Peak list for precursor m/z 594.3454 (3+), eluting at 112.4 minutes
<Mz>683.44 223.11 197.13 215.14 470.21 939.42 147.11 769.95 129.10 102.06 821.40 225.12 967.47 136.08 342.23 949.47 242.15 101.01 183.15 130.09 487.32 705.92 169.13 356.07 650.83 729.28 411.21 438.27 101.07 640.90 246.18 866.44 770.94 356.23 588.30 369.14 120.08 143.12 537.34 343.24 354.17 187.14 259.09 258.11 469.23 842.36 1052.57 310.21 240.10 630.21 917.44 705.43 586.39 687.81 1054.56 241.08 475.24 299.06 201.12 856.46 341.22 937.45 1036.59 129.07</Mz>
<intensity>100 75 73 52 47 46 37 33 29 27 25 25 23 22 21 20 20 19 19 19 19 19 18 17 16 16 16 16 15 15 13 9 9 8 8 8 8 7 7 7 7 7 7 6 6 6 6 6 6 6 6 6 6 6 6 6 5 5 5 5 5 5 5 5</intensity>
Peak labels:
147.11,y1
246.18,y2
487.32,y4
586.39,y5
683.44,y6
342.23,y6^2+
640.90,y11^2+
705.43,y12^2+
769.95,y13^2+
129.10,y1-H2O
130.09,y1-NH3
356.23,y3-H2O
225.12,b2-H2O
354.17,b3-H2O
866.44,b7-H2O
102.06,a1
215.14,a2
310.21,int. IPV
341.22,int. VLQ
438.27,int. PVLQ
101.07,immonium Q
Sequence: ELEEQVRTIPVLQVK (almost certain, 99%)
Molecular formula: C79H137N21O25
Precursor error: +2.8 ppm
Cleavages seen: 8 of 14
Order not fixed by the main ion series: E1-L2, Q5-I9, L12-Q13

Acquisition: The analysed material came from Homo sapiens. The sample: method: Q Exactive, LC-MS/MS. The peptides come from proteins digested with trypsin. Fragmented using HCD.